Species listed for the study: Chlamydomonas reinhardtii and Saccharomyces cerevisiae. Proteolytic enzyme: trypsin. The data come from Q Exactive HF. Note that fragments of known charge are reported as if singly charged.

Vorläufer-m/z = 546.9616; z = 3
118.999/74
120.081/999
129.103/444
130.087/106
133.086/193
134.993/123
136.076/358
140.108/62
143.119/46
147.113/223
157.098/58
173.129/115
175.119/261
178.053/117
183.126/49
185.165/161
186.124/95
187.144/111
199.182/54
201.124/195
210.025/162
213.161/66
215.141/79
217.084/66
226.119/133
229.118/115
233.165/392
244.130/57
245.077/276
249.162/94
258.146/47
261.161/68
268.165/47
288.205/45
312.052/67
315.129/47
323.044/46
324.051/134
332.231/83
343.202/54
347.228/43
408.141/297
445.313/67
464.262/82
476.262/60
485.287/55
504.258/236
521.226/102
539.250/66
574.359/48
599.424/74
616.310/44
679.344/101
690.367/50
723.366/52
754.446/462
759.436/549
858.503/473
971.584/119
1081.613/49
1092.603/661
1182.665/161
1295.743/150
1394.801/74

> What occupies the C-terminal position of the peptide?
Residue: lysine (K).

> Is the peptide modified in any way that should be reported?
No, nothing to report.

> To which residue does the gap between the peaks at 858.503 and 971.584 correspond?
A residue mass of 113.084, that of leucine or isoleucine (L/I), matches the observed gap of 113.081.

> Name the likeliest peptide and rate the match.
FLDEYIVGQEIGKK
Estimated confidence: 99%

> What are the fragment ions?
120.081,imm(F)
129.103,y1-H2O
130.087,y1-NH3
136.076,imm(Y)
147.113,y1
233.165,a2
261.161,b2
315.129,int(GQE)
332.231,y3
343.202,y6-NH3²⁺
408.141,int(DEY)
445.313,y4
521.226,int(LDEY)
574.359,y5
759.436,y7
858.503,y8
971.584,y9